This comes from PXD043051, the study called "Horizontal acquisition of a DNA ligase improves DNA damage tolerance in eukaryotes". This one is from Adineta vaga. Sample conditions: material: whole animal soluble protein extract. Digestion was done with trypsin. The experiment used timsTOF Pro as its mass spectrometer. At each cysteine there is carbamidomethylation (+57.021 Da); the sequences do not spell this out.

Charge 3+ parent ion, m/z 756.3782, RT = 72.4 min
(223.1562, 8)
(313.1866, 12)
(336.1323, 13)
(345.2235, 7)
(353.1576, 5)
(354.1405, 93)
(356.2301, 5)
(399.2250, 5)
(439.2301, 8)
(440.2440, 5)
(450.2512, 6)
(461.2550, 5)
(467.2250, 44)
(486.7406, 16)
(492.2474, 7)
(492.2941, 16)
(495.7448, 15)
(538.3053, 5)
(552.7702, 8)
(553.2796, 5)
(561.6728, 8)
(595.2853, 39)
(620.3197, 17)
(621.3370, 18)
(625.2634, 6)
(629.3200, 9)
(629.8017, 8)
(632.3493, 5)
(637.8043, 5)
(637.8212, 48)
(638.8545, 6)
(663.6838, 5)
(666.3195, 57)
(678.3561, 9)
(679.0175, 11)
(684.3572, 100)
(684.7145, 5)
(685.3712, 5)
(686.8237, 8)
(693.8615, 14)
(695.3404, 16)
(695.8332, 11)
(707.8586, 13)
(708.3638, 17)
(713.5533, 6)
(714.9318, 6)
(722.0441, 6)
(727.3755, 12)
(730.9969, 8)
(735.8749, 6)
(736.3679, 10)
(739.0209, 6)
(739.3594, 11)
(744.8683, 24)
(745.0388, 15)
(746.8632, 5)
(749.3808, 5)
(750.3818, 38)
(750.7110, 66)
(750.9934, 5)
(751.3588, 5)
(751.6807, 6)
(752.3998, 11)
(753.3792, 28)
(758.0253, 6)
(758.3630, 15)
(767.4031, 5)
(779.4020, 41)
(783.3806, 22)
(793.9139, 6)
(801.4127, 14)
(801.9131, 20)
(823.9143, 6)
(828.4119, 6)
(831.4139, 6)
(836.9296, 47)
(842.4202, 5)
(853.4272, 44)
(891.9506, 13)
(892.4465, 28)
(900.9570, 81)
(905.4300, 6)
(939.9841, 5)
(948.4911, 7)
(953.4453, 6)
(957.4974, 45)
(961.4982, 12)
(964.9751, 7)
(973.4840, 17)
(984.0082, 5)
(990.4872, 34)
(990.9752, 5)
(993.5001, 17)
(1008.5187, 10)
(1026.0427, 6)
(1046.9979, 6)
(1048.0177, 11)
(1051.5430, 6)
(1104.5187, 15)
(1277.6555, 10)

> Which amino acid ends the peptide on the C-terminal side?
R, arginine.

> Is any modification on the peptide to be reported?
The answer is no.

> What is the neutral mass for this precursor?
2266.113 Da. Working: subtract the proton mass 1.00728 from the m/z, then multiply by 3.

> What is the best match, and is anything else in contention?
* SEHIQAIVDGLNHTMEFGLR (prob. 99%)

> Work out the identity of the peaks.
313.1866 = int IQA, 336.1323 = b3-H2O, 345.2235 = y3, 353.1576 = int NHT, 354.1405 = b3, 399.2250 = int AIVD, 439.2301 = a4, 467.2250 = b4, 486.7406 = y8-H2O++, 492.2941 = y4, 495.7448 = y8++, 552.7702 = y9++, 595.2853 = b5, 621.3370 = y5, 637.8212 = y11++, 666.3195 = b6, 684.3572 = y18+++, 686.8237 = y12-NH3++, 695.3404 = y12++, 707.8586 = b13++, 708.3638 = b13++ M+1, 727.3755 = y19+++, 735.8749 = y13-H2O++, 736.3679 = y13-NH3++, 744.8683 = y13++, 749.3808 = b14-H2O++, 750.3818 = parent-H2O+++, 750.7110 = parent-NH3+++, 779.4020 = b7, 801.4127 = y14++, 801.9131 = y14++ M+1, 823.9143 = b15++, 828.4119 = y15-NH3++, 836.9296 = y15++, 853.4272 = y7, 891.9506 = y16-H2O++, 892.4465 = y16-NH3++, 900.9570 = y16++, 948.4911 = y17-H2O++, 953.4453 = b17-NH3++, 957.4974 = y17++, 990.4872 = y8, 993.5001 = b9, 1026.0427 = y18++, 1046.9979 = b19++, 1104.5187 = y9, 1277.6555 = b12